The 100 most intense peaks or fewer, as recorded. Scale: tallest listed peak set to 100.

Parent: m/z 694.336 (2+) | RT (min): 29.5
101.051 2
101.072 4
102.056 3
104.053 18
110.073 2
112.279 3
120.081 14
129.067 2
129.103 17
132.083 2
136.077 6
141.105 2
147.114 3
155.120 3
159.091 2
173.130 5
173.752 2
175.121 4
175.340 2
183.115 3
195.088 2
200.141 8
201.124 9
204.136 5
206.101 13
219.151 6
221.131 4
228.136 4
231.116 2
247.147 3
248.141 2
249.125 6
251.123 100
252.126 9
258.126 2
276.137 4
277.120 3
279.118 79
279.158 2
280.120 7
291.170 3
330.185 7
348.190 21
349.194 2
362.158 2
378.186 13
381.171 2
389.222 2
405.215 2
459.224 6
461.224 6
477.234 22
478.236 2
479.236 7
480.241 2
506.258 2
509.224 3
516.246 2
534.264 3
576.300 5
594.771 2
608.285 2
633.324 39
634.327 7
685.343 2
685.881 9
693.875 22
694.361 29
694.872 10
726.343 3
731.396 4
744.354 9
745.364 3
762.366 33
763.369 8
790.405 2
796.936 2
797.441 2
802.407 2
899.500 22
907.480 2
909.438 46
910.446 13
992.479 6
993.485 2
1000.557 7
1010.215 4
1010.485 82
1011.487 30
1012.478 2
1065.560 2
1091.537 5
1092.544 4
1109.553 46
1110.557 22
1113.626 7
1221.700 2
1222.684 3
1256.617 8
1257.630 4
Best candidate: MFVTFEGVEGSGK (99%)
Monoisotopic mass: 1386.6490 Da; Bond coverage: 12 of 12; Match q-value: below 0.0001; Source protein: Thymidylate kinase (tmk, A0A4P6HQ21); Position in protein: 1-13; Residues whose order the peaks leave open: none
Peak identities:
147.114  y1
204.136  y2
291.170  y3
348.190  y4
477.234  y5
576.300  y6
633.324  y7
762.366  y8
909.438  y9
1010.485  y10
1109.553  y11
1256.617  y12
279.118  b2
378.186  b3
479.236  b4
129.103  y1-H2O
459.224  y5-H2O
744.354  y8-H2O
992.479  y10-H2O
1091.537  y11-H2O
461.224  b4-H2O
251.123  a2
173.130  int VT-CO
183.115  int VT-H2O
201.124  int VT
219.151  int FV-CO
221.131  int TF-CO
231.116  int TF-H2O
247.147  int FV
249.125  int TF
277.120  int FE
102.056  imm. E
104.053  imm. M
120.081  imm. F
252.126  a2 M+1
280.120  b2 M+1
349.194  y4 M+1
478.236  y5 M+1
480.241  b4 M+1
634.327  y7 M+1
745.364  y8-H2O M+1
763.369  y8 M+1
910.446  y9 M+1
993.485  y10-H2O M+1
1011.487  y10 M+1
1092.544  y11-H2O M+1
1110.557  y11 M+1
1257.630  y12 M+1

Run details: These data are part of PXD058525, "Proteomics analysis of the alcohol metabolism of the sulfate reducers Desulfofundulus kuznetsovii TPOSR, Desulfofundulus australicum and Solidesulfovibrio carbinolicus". Experimental condition: material: cells; genotype: wild type; treatment: electron donor: ethanol; dose: 20 mM; medium: sulfate basal medium with cobalt and vitamin B12; time: mid-exponential phase. The peptides come from proteins digested with trypsin. How were the spectra acquired? On Orbitrap Exploris 480, using HCD.